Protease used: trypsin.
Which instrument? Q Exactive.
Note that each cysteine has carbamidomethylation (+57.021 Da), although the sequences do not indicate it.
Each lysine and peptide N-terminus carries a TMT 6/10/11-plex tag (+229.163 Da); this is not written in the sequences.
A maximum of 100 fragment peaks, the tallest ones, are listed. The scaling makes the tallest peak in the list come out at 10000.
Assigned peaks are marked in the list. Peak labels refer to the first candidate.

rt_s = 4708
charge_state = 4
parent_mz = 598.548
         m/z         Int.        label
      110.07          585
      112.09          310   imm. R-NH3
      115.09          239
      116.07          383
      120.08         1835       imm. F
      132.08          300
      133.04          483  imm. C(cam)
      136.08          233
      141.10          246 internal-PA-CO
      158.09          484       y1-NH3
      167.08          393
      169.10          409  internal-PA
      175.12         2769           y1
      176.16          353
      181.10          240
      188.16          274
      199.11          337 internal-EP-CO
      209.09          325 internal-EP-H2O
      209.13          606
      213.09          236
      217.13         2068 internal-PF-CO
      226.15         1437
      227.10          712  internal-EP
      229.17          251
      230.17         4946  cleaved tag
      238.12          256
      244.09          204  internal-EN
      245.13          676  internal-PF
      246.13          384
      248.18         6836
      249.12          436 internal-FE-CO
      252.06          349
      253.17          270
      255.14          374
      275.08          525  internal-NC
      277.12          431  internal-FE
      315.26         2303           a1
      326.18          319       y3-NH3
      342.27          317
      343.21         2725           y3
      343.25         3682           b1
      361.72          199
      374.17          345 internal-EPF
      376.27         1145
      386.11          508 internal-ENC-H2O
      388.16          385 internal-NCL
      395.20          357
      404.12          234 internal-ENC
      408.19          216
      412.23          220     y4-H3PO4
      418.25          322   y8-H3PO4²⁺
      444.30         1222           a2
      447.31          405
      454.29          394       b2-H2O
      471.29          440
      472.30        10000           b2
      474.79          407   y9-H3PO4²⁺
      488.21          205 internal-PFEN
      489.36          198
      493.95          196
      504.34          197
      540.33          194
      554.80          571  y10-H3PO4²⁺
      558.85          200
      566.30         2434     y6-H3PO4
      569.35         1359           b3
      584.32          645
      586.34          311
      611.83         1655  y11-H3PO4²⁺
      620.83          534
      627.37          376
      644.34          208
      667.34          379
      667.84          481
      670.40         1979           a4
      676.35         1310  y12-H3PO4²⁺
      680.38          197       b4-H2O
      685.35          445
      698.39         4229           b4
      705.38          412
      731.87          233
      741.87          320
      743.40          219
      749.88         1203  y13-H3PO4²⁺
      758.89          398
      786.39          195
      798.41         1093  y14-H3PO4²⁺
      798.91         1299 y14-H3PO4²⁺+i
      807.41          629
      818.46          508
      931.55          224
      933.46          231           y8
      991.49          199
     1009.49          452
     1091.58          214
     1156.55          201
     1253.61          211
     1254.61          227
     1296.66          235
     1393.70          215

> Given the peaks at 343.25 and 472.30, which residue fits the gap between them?
Spacing 129.05 -> glutamate (E), residue mass 129.04.

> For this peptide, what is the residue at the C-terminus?
Residue: arginine (R).

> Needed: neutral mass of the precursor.
2390.163 Da = 4 × (m/z − 1.00728).

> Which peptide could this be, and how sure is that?
IEPEPFENCLLRPGS(+79.97)PAR
ID confidence: 99%
Also possible: none

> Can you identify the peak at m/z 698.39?
Assignment for m/z 698.39: b4, i.e. the first 4 residues (IEPE), charge 1+.

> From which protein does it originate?
Glutathione synthetase (GSS, P48637), residues 401 to 418.

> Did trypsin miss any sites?
None were missed.

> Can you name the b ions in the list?
b1, b2, b3 and b4.